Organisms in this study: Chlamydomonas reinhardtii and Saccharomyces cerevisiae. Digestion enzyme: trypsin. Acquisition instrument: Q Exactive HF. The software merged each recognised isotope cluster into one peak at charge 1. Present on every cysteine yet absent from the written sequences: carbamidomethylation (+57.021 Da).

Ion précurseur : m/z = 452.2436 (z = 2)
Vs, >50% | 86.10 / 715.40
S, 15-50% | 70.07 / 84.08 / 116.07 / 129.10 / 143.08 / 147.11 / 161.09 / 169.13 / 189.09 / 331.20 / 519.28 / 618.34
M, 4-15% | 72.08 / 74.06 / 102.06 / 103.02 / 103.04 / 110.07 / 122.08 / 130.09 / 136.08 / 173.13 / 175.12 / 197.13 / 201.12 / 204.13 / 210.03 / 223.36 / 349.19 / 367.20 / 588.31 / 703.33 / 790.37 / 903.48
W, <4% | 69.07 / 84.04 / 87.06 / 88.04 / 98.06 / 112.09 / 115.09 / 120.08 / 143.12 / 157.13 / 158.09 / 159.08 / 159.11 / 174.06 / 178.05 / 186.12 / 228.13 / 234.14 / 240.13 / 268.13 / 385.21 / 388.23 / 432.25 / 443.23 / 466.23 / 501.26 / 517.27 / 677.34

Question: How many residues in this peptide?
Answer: It has 9 residues.

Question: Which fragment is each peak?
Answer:
ion	m/z
y1 +K	147.11
y2 +S	234.14
y3 +P	331.20
y4 +T	432.25
y5 +S	519.28
y6 +V	618.34
y7 +P	715.40
b2 +ST	189.09
b4 +PV	385.21
y1-H2O	129.10
y1-NH3	130.09
y5-H2O	501.26
y7-H2O 2+	349.19
b3-H2O	268.13
b4-H2O	367.20
a2	161.09
parent	903.48
internal PV-CO	169.13
internal PV	197.13
immonium P	70.07
immonium V	72.08
immonium T	74.06
immonium K-NH3	84.08

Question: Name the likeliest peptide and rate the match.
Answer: STPVSTPSK
Certainty: 99%

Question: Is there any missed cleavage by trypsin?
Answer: Zero.

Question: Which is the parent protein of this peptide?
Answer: Proteasome-interacting protein CIC1 (CIC1, P38779, Saccharomyces cerevisiae), residues 10 to 18.

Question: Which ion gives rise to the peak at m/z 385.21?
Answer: m/z 385.21 is labelled b4, which refers to the first 4 residues (STPV), charge 1+.

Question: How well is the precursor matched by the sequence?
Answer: The computed m/z is 452.2427; the error is therefore +1.9 ppm.